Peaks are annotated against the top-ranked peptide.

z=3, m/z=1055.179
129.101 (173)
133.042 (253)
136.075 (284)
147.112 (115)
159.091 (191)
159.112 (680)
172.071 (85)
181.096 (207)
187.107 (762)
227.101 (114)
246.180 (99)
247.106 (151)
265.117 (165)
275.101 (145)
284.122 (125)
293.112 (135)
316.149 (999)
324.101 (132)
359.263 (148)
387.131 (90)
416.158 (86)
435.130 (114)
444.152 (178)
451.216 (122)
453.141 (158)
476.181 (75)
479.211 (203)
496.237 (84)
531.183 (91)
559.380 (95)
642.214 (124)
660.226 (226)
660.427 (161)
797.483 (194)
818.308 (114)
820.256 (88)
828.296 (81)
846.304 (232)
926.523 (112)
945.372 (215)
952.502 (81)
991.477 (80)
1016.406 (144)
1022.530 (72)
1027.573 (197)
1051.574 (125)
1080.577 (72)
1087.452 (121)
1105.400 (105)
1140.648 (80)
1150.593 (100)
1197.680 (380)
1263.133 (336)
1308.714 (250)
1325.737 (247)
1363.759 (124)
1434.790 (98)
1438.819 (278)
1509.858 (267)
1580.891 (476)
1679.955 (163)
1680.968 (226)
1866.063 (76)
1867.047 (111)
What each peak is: 316.149 (b3); 187.107 (b2); 159.112 (a2); 1580.891 (y15); 1197.680 (y11); 1263.133 (y23^2); 136.075 (imm Y); 1438.819 (y13); 1509.858 (y14); 133.042 (imm C(cam)); 1308.714 (y12-NH3); 1325.737 (y12); 1680.968 (y16 M+1); 660.226 (internal PEGC[Carbamidomethyl]SE); 479.211 (b4); 1027.573 (y9); 797.483 (y7); 159.091 (imm W); 444.152 (internal C[Carbamidomethyl]PEG); 129.101 (y1-H2O); 265.117 (internal EY-CO); 1679.955 (y16); 660.427 (y6); 453.141 (internal EYC[Carbamidomethyl]); 359.263 (y3); 275.101 (internal EY-H2O); 293.112 (internal EY); 324.101 (internal YC[Carbamidomethyl]); 284.122 (internal PEG); 451.216 (a4); 147.112 (y1); 435.130 (internal EYC[Carbamidomethyl]-H2O); 227.101 (internal PE); 926.523 (y8); 246.180 (y2); 559.380 (y5); 531.183 (internal PEGC[Carbamidomethyl]S); 387.131 (internal C[Carbamidomethyl]PE); 1140.648 (y10)
Plausible peptides: {"SVEYC[Carbamidomethyl]PEGC[Carbamidomethyl]SEWVAALQGLTEHTSILVK": "very strong"}
PTMs: carbamidomethylation on C5 and carbamidomethylation on C9; Elemental formula: C138H215N35O46S2; Monoisotopic mass: 3162.5002 Da; Intensity explained: 76%; Bond coverage: 19 of 27; Species: Homo sapiens; Neutral mass: 3162.515 Da; Order not fixed by the main ion series: S1-V2, P6-W12, S24-I25

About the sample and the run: Taxonomy: Homo sapiens. Experimental condition: clinical group: histologically normal; time: fetal; material: heart; extract: basic reversed-phase peptide fractionation; method: basic reversed-phase fractionation, LTQ Orbitrap Elite; fraction: 18. Which fragmentation method? HCD.